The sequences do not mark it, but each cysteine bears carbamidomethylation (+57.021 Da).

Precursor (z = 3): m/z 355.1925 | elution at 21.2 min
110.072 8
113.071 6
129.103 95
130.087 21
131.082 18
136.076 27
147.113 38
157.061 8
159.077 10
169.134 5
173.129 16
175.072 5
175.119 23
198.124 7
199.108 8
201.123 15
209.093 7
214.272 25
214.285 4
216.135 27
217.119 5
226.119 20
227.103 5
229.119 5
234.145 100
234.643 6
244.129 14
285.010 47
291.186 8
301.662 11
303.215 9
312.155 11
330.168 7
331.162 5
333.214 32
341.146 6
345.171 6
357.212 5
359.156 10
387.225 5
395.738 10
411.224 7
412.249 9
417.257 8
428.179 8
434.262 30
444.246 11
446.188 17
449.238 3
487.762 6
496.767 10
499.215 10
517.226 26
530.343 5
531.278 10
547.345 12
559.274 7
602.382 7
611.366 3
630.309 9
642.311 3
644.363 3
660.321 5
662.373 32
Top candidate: ASDKDITVSK
P(correct): 99%
Alternative assignments: -
Explained intensity: 65%; Bonds covered: 9 of 9; Protein's organism: Homo sapiens; Neutral mass: 1062.556 Da; Order not shown by the fragments: none
Peak labels:
147.113 → y1
234.145 → y2
333.214 → y3
434.262 → y4
547.345 → y5
662.373 → y6
395.738 → y7++
496.767 → y9++
159.077 → b2
517.226 → b5
630.309 → b6
129.103 → y1-H2O
130.087 → y1-NH3
216.135 → y2-H2O
217.119 → y2-NH3
644.363 → y6-H2O
387.225 → y7-NH3++
444.246 → y8-H2O++
487.762 → y9-H2O++
499.215 → b5-H2O
131.082 → a2
173.129 → internal TV-CO
201.123 → internal TV
229.119 → internal DI
244.129 → internal DK
312.155 → internal DIT-H2O
330.168 → internal DIT
331.162 → internal SDK
357.212 → internal KDI
359.156 → internal DKD
446.188 → internal SDKD

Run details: The sample: material: SDS-PAGE gel band of immunoprecipitate; treatment: immunoprecipitation with monoclonal antibody; extract: antibody pull-down, in-gel digest. Digested with trypsin. Precursor fragmentation: HCD.